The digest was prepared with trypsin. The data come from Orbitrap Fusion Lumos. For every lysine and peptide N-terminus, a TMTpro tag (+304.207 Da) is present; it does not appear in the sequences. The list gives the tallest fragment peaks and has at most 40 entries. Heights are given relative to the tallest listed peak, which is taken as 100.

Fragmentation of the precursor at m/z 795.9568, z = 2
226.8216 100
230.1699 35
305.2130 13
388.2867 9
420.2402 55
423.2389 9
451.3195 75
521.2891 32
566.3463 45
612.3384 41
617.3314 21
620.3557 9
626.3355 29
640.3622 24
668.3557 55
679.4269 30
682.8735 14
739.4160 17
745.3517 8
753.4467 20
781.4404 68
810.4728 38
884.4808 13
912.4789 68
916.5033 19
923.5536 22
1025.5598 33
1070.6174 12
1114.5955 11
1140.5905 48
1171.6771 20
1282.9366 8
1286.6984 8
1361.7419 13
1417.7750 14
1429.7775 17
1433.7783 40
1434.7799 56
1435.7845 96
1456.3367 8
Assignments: 451.3195: y1, 566.3463: y2, 679.4269: y3, 810.4728: y4, 923.5536: y5, 1070.6174: y6, 1171.6771: y7, 420.2402: b1, 521.2891: b2, 668.3557: b3, 781.4404: b4, 912.4789: b5, 1025.5598: b6, 1140.5905: b7, 640.3622: a3, 753.4467: a4, 884.4808: a5, 305.2130: cleaved tag
Candidates, best first: {"DTFLMIDK": 0.99}
PTMs: only the fixed ones | Formula: C60[13C]14H121N11[15N]4O20S | Calculated monoisotopic mass: 1589.8984 Da | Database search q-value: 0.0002 | Observed mass: 1589.899 Da